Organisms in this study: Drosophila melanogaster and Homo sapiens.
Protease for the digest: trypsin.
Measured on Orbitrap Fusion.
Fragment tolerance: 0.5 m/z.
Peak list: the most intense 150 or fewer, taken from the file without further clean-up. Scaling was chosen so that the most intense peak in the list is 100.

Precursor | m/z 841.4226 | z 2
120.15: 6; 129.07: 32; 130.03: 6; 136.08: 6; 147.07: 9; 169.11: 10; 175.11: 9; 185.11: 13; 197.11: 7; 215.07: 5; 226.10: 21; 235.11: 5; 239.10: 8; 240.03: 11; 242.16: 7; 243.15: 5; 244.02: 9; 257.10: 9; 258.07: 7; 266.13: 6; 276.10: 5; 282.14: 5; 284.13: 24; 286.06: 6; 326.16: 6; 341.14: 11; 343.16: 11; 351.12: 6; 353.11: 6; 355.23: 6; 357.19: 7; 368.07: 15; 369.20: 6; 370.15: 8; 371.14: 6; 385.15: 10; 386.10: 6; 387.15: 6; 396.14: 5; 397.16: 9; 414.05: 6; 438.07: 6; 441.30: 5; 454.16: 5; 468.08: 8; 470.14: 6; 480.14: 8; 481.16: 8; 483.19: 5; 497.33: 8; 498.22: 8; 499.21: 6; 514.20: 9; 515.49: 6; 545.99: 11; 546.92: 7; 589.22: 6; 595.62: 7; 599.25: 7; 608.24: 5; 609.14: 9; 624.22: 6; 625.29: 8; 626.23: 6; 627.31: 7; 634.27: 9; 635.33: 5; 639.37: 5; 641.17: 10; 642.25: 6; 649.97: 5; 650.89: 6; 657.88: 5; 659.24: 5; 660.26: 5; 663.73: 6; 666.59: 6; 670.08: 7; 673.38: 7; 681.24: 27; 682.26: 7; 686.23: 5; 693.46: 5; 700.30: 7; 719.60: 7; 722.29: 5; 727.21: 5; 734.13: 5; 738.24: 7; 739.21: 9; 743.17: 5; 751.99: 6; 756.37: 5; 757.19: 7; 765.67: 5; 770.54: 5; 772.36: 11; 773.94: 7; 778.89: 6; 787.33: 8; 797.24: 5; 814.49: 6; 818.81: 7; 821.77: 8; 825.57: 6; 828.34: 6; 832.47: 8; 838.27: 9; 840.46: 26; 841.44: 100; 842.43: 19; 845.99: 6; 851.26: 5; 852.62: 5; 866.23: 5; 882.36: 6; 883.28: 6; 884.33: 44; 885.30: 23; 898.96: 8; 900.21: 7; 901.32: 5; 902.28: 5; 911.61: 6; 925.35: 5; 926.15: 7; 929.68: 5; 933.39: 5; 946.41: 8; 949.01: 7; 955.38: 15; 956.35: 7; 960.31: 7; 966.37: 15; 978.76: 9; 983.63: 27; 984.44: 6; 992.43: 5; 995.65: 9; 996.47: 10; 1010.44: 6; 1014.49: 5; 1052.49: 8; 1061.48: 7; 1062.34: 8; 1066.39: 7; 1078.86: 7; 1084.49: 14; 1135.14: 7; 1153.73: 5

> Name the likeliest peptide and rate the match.
QDVAALEAPPTGGNVDK [0.99]

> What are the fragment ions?
y1-H2O = 129.07; y1 = 147.07; b2-H2O = 226.10; b2 = 244.02; b3-NH3 = 326.16; b3 = 343.16; b4-H2O = 396.14; b4-NH3 = 397.16; b4 = 414.05; b5-NH3 = 468.08; y6 = 589.22; b7 = 727.21; y8 = 787.33; prec-H2O^2+ = 832.47; y9 = 884.33; y9 isotope = 885.30; y10 = 955.38; y10 isotope = 956.35; b10 = 992.43; y11 = 1084.49

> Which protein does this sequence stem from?
Chromodomain-helicase-DNA-binding protein Mi-2 homolog (Mi-2, O97159, Drosophila melanogaster), residues 1530 to 1546 (other genes whose proteins hold it: 1).